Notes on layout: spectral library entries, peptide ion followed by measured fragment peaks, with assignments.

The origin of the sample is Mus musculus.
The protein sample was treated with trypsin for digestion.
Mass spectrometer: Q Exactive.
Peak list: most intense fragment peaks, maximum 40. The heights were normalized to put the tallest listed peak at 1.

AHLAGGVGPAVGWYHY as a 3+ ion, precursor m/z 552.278
120.081 / 0.080
127.086 / 0.090 internal-GP-CO
129.102 / 0.090
136.076 / 0.140 immonium Y
141.102 / 0.100 internal-PA-CO
147.113 / 0.080
155.081 / 0.180 internal-GP
159.092 / 0.300 immonium W
169.097 / 0.200 internal-PA
201.069 / 0.090
209.103 / 0.300 b2
219.080 / 0.130
226.119 / 0.190 internal-GPA
247.074 / 0.350
297.192 / 0.110
299.121 / 0.110
301.130 / 0.200 y2-H2O
316.148 / 0.150
319.140 / 0.650 y2
322.187 / 0.190 b3
332.183 / 0.090 b8(2+)
380.708 / 0.140 b9(2+)
393.223 / 0.080 b4
482.203 / 0.180 y3
496.733 / 0.150 y8(2+)
507.266 / 0.390 b6
544.224 / 0.110
561.324 / 0.170
578.344 / 0.100 a7
606.335 / 0.250 b7
663.357 / 1.000 b8
668.283 / 0.110 y4
674.410 / 0.460
725.303 / 0.660 y5
787.489 / 0.180
824.373 / 0.360 y6
831.446 / 0.340 b10
858.527 / 0.280
895.407 / 0.260 y7
973.554 / 0.260
Confidence: very strong, 99%

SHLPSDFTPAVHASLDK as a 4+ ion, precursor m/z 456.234
129.102 / 0.200 y1-H2O
130.086 / 0.180 y1-NH3
133.061 / 0.120
136.076 / 0.070
141.102 / 0.160 internal-PA-CO
143.081 / 0.070
147.113 / 0.320 y1
169.097 / 0.280 internal-PA
171.113 / 0.050 internal-AV
173.129 / 0.070
176.107 / 0.050
221.128 / 0.120
225.098 / 0.520 b2
235.108 / 0.070
238.635 / 0.080
262.140 / 0.130 y2
268.166 / 0.080 internal-PAV
313.175 / 0.140 y9(3+)
335.679 / 0.130 y6(2+)
338.182 / 0.660 b3
376.198 / 0.060
385.212 / 0.090 y7(2+)
405.223 / 0.060 internal-PAVH
413.203 / 0.060 internal-LPSD
420.735 / 0.130 y8(2+)
441.206 / 0.100
447.207 / 0.120
462.254 / 0.120 y4
469.259 / 1.000 y9(2+)
504.257 / 0.090 b5-H2O
519.780 / 0.140 y10(2+)
533.293 / 0.210 y5
637.294 / 0.370 b6
670.351 / 0.300 y6
756.369 / 0.070 a7
769.419 / 0.170 y7
784.360 / 0.230 b7
791.408 / 0.080
840.454 / 0.180 y8
937.511 / 0.080 y9
Confidence: very strong, 99%